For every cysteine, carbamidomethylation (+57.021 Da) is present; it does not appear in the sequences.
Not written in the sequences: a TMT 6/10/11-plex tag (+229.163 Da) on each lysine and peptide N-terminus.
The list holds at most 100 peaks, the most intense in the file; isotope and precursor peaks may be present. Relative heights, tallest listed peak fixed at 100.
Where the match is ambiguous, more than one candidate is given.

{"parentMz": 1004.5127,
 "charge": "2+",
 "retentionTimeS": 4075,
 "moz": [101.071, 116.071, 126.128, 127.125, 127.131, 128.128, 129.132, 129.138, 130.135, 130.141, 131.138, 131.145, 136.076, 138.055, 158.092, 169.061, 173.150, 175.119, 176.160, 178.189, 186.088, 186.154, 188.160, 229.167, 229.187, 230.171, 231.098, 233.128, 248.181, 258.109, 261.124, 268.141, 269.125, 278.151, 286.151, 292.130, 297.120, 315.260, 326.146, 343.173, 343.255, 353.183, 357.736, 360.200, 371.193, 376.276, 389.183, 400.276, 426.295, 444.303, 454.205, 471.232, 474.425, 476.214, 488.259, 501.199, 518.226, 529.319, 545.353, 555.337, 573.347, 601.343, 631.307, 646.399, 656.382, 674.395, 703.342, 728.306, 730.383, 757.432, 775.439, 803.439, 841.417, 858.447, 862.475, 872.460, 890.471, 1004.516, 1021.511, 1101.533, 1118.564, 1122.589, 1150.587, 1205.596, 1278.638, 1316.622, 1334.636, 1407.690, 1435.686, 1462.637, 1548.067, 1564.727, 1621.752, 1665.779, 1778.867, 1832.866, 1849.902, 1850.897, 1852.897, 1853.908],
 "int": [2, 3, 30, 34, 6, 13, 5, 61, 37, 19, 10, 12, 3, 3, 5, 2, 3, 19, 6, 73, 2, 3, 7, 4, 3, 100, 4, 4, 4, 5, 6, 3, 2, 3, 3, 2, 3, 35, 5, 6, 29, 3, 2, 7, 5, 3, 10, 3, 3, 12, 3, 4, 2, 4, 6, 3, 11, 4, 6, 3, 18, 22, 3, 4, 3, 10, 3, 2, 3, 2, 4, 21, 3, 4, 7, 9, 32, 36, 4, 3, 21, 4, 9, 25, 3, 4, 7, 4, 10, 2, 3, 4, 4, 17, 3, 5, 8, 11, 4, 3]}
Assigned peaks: 175.119 = y1 +R | 360.200 = y3 +GQ | 488.259 = y4 +Q | 601.343 = y5 +L | 730.383 = y6 +E | 858.447 = y7 +Q | 1021.511 = y8 +Y | 1118.564 = y9 +P | 1205.596 = y10 +S | 1334.636 = y11 +E | 1435.686 = y12 +T | 1564.727 = y13 +E | 1665.779 = y14 +T | 343.255 = b1 +I | 444.303 = b2 +T | 573.347 = b3 +E | 674.395 = b4 +T | 803.439 = b5 +E | 890.471 = b6 +S | 1150.587 = b8 +PY | 1278.638 = b9 +Q | 1407.690 = b10 +E | 158.092 = y1-NH3 | 286.151 = y2-NH3 | 343.173 = y3-NH3 | 471.232 = y4-NH3 | 841.417 = y7-NH3 | 1101.533 = y9-NH3 | 1316.622 = y11-H2O | 426.295 = b2-H2O | 555.337 = b3-H2O | 656.382 = b4-H2O | 872.460 = b6-H2O | 315.260 = a1 | 545.353 = a3 | 646.399 = a4 | 775.439 = a5 | 862.475 = a6 | 1122.589 = a8 | 1004.516 = prec^2 | 186.088 = int QG | 231.098 = int TE | 233.128 = int PY-CO | 258.109 = int QE | 261.124 = int PY | 292.130 = int YQ | 353.183 = int QEL-H2O | 371.193 = int QEL | 389.183 = int PYQ | 476.214 = int SPYQ | 518.226 = int PYQE | 631.307 = int PYQEL | 101.071 = imm Q | 136.076 = imm Y | 230.171 = tag ion | 126.128 = reporter | 127.125 = reporter | 127.131 = reporter | 128.128 = reporter | 129.132 = reporter | 129.138 = reporter | 130.135 = reporter | 130.141 = reporter | 131.138 = reporter | 131.145 = reporter
Possible peptides:
1. ITETESPYQELQGQR | 0.99
Formula: C83[13C]4H139N22[15N]O31
Theoretical neutral mass: 2007.0112 Da
Precursor mass error: -0.2 ppm
Matched intensity: 80%
Order not shown by the fragments: G13-Q14

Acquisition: The sample was prepared from Homo sapiens. Micro-dissected arteriolar rings lysed in urea/thiourea/CHAPS buffer, FASP tryptic digestion, TMT 10-plex labelling, pooled, high-pH reverse-phase offline fractionation, low-pH nano-LC-MS/MS with data-dependent top-15 HCD on Orbitrap. The digesting enzyme was trypsin. These are HCD spectra acquired on Q Exactive.